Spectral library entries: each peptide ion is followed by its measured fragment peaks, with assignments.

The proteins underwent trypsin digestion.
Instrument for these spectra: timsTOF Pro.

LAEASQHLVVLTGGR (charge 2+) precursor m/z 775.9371
312.120 = 5%
385.207 = 4% <b4>
461.254 = 10%
466.243 = 6% <int(SQHL)>
476.296 = 12% <y9++>
489.270 = 3%
504.295 = 7%
513.250 = 7%
518.239 = 3%
522.804 = 8%
529.254 = 7%
531.312 = 2% <y10-H2O++>
575.826 = 4%
583.823 = 7%
585.342 = 7% <y6-NH3>
600.292 = 4% <b6>
602.359 = 17% <y6>
609.333 = 5%
619.864 = 8%
624.847 = 7%
646.356 = 6%
658.280 = 7%
666.351 = 5%
675.373 = 5%
701.429 = 19% <y7>
703.438 = 3%
719.397 = 8% <y14++>
724.422 = 7%
737.353 = 24% <b7>
740.363 = 5%
749.407 = 4%
754.337 = 7%
759.435 = 6%
767.462 = 10%
768.433 = 7%
769.452 = 7%
777.878 = 12%
797.357 = 3%
799.367 = 8%
801.206 = 8%
814.513 = 28% <y8>
845.429 = 6%
850.445 = 6% <b8>
922.505 = 5%
949.452 = 4%
949.505 = 3% <b9>
951.570 = 12% <y9>
953.594 = 1%
1013.529 = 3%
1048.563 = 4% <b10>
1162.676 = 3%
1215.596 = 4%
1279.562 = 1%
1289.671 = 2%
1550.862 = 100% <prec>
Probability correct: 99%

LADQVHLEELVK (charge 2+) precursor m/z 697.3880
272.129 = 4%
315.134 = 4%
317.179 = 10%
317.231 = 5%
343.122 = 6%
349.167 = 5%
359.260 = 4% <y3>
362.174 = 4%
372.173 = 4% <int(LEE)>
372.185 = 8%
373.180 = 5%
380.190 = 4% <int(HLE)>
401.193 = 5%
402.228 = 5%
428.209 = 5% <b4>
439.217 = 4%
441.276 = 7%
452.230 = 8%
465.229 = 7%
471.244 = 7% <int(EELV)>
479.231 = 4%
488.301 = 4% <y4>
492.227 = 4%
509.235 = 24% <int(HLEE)>
518.758 = 6%
527.273 = 7% <b5>
539.298 = 4% <y9-NH3++>
539.799 = 10%
548.318 = 13%
551.256 = 13%
554.302 = 6%
560.795 = 6%
561.305 = 6%
561.800 = 7%
565.849 = 6%
569.808 = 4%
573.266 = 4%
578.304 = 4%
593.306 = 5%
594.325 = 8%
596.815 = 7% <y10-NH3++>
600.727 = 4%
605.326 = 37% <y10++>
607.321 = 8%
608.300 = 11%
613.332 = 5%
616.896 = 5%
618.353 = 4%
622.314 = 9%
623.329 = 6%
632.332 = 7% <y11-NH3++>
633.299 = 4%
636.344 = 6% <a6>
640.845 = 33% <y11++>
641.335 = 5%
641.375 = 6%
645.833 = 6%
646.352 = 6%
647.327 = 6% <b6-NH3>
648.322 = 5%
664.342 = 29% <b6>
677.337 = 5%
689.414 = 6%
693.388 = 6%
695.348 = 4%
720.339 = 12%
721.383 = 18%
730.430 = 39% <y6>
776.341 = 4%
777.411 = 9% <b7>
777.597 = 7%
793.380 = 5%
805.435 = 4%
820.452 = 8%
823.396 = 4%
832.411 = 6%
851.383 = 16%
867.493 = 84% <y7>
890.450 = 4%
899.519 = 12%
906.468 = 6% <b8>
922.425 = 6%
924.428 = 4%
949.554 = 4% <y8-NH3>
962.523 = 4%
966.564 = 23% <y8>
1018.482 = 4% <b9-NH3>
1035.509 = 36% <b9>
1036.502 = 37%
1037.537 = 4%
1078.590 = 4%
1094.626 = 5% <y9>
1095.619 = 9%
1120.593 = 8% <a10>
1134.734 = 4%
1136.591 = 5%
1148.583 = 8% <b10>
1210.648 = 8%
1393.767 = 100% <prec>
1567.634 = 4%
Probability correct: 99%

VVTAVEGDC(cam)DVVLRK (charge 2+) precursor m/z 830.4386
272.156 = 2%
300.190 = 5% <b3>
343.232 = 1% <a4>
353.217 = 7% <b4-H2O>
353.230 = 1%
371.227 = 8% <b4>
401.205 = 1% <int(TAVE)>
442.304 = 2% <a5>
470.297 = 2% <b5>
482.262 = 3%
515.365 = 3% <y4>
531.774 = 1%
581.328 = 2% <b6-H2O>
595.799 = 2% <y10++>
599.341 = 3% <b6>
601.344 = 1%
614.435 = 6% <y5>
645.327 = 8% <y11++>
645.837 = 2%
680.850 = 6% <y12++>
722.366 = 2% <y13-H2O++>
729.461 = 2% <y6>
889.490 = 4% <y7>
1004.519 = 4% <y8>
1061.538 = 16% <y9>
1172.570 = 4% <y10-H2O>
1190.579 = 20% <y10>
1289.648 = 6% <y11>
1360.682 = 3% <y12>
1361.696 = 4% <y12 isotope>
1461.735 = 36% <y13>
1461.747 = 6%
1560.800 = 7% <y14>
1641.855 = 7%
1659.870 = 100% <prec>
Probability correct: 99%

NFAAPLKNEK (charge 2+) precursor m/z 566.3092
221.101 = 6%
226.079 = 4%
227.079 = 3%
240.130 = 4%
245.089 = 5% <b2-NH3>
246.095 = 4%
260.087 = 4%
262.116 = 16% <b2>
274.115 = 6%
285.098 = 6%
294.147 = 4%
316.128 = 9% <b3-NH3>
325.225 = 4%
333.154 = 6% <b3>
345.156 = 5%
345.188 = 4%
349.161 = 4%
350.148 = 4%
355.709 = 7% <y6-H2O++>
356.145 = 5%
362.697 = 10%
364.719 = 5% <y6++>
367.206 = 21%
373.168 = 5% <y3-NH3>
373.186 = 4%
390.192 = 7% <y3>
390.206 = 8%
390.250 = 7%
395.201 = 5%
397.189 = 4%
400.235 = 13% <y7++>
404.888 = 4%
405.254 = 4%
427.202 = 4%
436.260 = 4%
440.195 = 6%
450.275 = 4%
453.302 = 5%
456.229 = 3%
465.250 = 4%
468.239 = 3%
473.302 = 4%
474.782 = 4%
478.238 = 4%
484.242 = 4%
502.273 = 4%
513.263 = 10%
517.310 = 3%
518.296 = 7% <y4>
524.313 = 5%
534.306 = 4%
537.283 = 5%
541.251 = 4%
554.328 = 3%
558.295 = 8%
564.307 = 3%
571.312 = 6%
578.244 = 3%
579.347 = 4%
582.322 = 14% <int(PLKNE)>
583.307 = 4%
595.350 = 4%
597.275 = 4%
600.330 = 14%
614.349 = 11% <y5-NH3>
625.361 = 6%
631.378 = 7% <y5>
634.312 = 5%
636.338 = 3%
637.324 = 7%
652.359 = 3%
663.363 = 4%
664.342 = 4%
665.366 = 3%
668.367 = 5%
672.345 = 6%
679.384 = 17%
686.404 = 4%
693.391 = 3%
707.397 = 3%
710.382 = 3%
724.397 = 3%
728.430 = 100% <y6>
737.413 = 4%
743.374 = 17%
771.383 = 5%
782.426 = 4% <y7-NH3>
799.465 = 24% <y7>
810.483 = 3%
817.464 = 4%
858.437 = 4%
870.499 = 63% <y8>
873.474 = 4%
881.480 = 5%
882.501 = 7%
898.340 = 4%
900.459 = 4%
932.491 = 3%
986.504 = 3%
986.544 = 4%
Probability correct: 99%

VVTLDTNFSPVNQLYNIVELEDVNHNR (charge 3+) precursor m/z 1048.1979
282.179 = 2% <b3-H2O>
300.188 = 5% <b3>
330.165 = 2% <int(TLD)>
395.262 = 6% <b4-H2O>
413.273 = 4% <b4>
439.229 = 1% <int(PVNQ)>
478.190 = 2% <int(DTNF)>
510.288 = 2% <b5-H2O>
512.265 = 1%
527.247 = 2%
528.302 = 6% <b5>
530.280 = 1%
532.292 = 1%
540.262 = 1% <y4>
545.258 = 2%
611.336 = 5% <b6-H2O>
627.317 = 1%
628.291 = 2%
629.347 = 10% <b6>
633.289 = 2%
639.335 = 3% <y5>
657.284 = 1%
692.324 = 3%
698.381 = 2%
707.357 = 5%
725.382 = 3% <b7-H2O>
743.390 = 7% <b7>
754.354 = 4% <y6>
762.329 = 2%
776.380 = 2%
779.357 = 1%
791.391 = 1%
792.401 = 1%
846.440 = 1%
861.422 = 2%
862.464 = 1% <a8>
872.442 = 10% <b8-H2O>
873.424 = 1%
883.394 = 2% <y7>
890.459 = 12% <b8>
910.768 = 1%
913.459 = 1%
937.788 = 1%
959.483 = 2% <b9-H2O>
959.512 = 1%
960.457 = 1% <b9-NH3>
978.488 = 2%
983.153 = 2%
985.485 = 6% <y16++>
996.479 = 3% <y8>
1015.508 = 2%
1036.849 = 4%
1125.526 = 3% <y9>
1172.616 = 1%
1205.593 = 1%
1224.591 = 11% <y10>
1250.107 = 1%
1259.140 = 1%
1259.145 = 5%
1414.188 = 1%
1451.718 = 6% <y12>
1614.778 = 7% <y13>
1727.872 = 4% <y14>
1855.922 = 3% <y15>
1900.987 = 2% <b17-H2O>
1919.962 = 4%
1920.008 = 1%
1971.969 = 4%
2069.031 = 1% <y17>
2166.088 = 65% <y18>
2236.084 = 4% <y19-NH3>
2253.119 = 68% <y19>
2383.150 = 2% <y20-NH3>
2400.187 = 39% <y20>
2401.295 = 2%
2514.228 = 21% <y21>
2597.246 = 4% <y22-H2O>
2615.279 = 28% <y22>
2712.274 = 7% <y23-H2O>
2730.307 = 41% <y23>
2825.345 = 3%
2843.383 = 17%
2843.396 = 7% <y24>
2879.431 = 4%
2908.417 = 2%
2926.421 = 18% <y25-H2O>
2944.442 = 34% <y25>
3025.500 = 3% <y26-H2O>
3091.518 = 1%
3124.551 = 48%
3142.569 = 100% <prec>
Probability correct: 99%